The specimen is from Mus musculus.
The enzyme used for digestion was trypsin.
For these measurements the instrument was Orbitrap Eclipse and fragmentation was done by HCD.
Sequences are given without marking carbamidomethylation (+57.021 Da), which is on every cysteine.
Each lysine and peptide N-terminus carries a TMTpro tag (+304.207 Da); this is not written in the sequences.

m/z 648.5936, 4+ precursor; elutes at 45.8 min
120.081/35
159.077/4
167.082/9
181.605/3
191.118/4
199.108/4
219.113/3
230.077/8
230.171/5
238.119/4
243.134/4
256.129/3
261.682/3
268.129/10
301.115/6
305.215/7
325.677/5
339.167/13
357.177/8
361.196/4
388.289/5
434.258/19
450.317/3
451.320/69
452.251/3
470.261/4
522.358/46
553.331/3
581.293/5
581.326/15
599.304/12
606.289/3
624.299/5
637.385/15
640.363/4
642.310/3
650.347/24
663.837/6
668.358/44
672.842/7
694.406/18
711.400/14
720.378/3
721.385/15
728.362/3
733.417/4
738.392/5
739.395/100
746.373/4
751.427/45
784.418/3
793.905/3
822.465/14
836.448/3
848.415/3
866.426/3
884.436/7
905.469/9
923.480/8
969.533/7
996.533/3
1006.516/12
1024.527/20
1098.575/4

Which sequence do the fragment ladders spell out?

Charge 4+ and m/z 648.5936 put the neutral mass of the precursor at 2590.345 Da.

y ions, from the C-terminus, starting at water plus a proton (19.018):
y1 451.320: +432.302 = K(+304.21)
y2 522.358: +71.038 = A
y3 637.385: +115.027 = D
y4 694.406: +57.021 = G
y5 751.427: +57.021 = G
y6 822.465: +71.038 = A
y7 969.533: +147.068 = F
y8 1098.575: +129.042 = E
Remaining mass between the last y ion and MH+: 1492.78 = a gap, left open

b ladder from the N-terminus, baseline proton = 1.007:
b1 434.258: +433.251 = E with the terminal +304.21
b2 581.326: +147.068 = F
b3 668.358: +87.032 = S
b4 739.395: +71.037 = A
b5 836.448: +97.053 = P
b6 923.480: +87.032 = S
b7 1024.527: +101.047 = T

Given the precursor mass, the b ion at 1024.527 and the y ion at 1098.575 break bonds that are 469.26 apart: a gap, left open

Together the steps give EFSAPST[gap 469.26]EFAGGDAK, with each open stretch written as its mass.

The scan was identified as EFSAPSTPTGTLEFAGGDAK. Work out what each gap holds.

469.26 = PTGTL (calculated 469.254)
Total: 2590.341 Da calculated, 2590.345 Da from the precursor.

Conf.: very high, 99%
Fragment annotation: 120.08 (imm F), 159.08 (int(SA)), 191.12 (int(FA-CO)), 199.11 (int(TP)), 219.11 (int(FA)), 230.08 (int(GGD)), 238.12 (int(SAP-H2O)), 243.13 (int(LE)), 256.13 (int(SAP)), 261.68 (y2++), 301.12 (int(AGGD)), 305.22 (tag ion), 357.18 (int(APST)), 434.26 (b1), 451.32 (y1), 470.26 (int(PTGTL)), 522.36 (y2), 553.33 (a2), 581.33 (b2), 599.30 (int(PTGTLE)), 637.39 (y3), 640.36 (a3), 650.35 (b3-H2O), 668.36 (b3), 694.41 (y4), 711.40 (a4), 721.39 (b4-H2O), 733.42 (y5-H2O), 739.40 (b4), 751.43 (y5), 784.42 (y13++), 822.47 (y6), 836.45 (b5), 905.47 (b6-H2O), 923.48 (b6), 969.53 (y7), 996.53 (a7), 1006.52 (b7-H2O), 1024.53 (b7), 1098.58 (y8)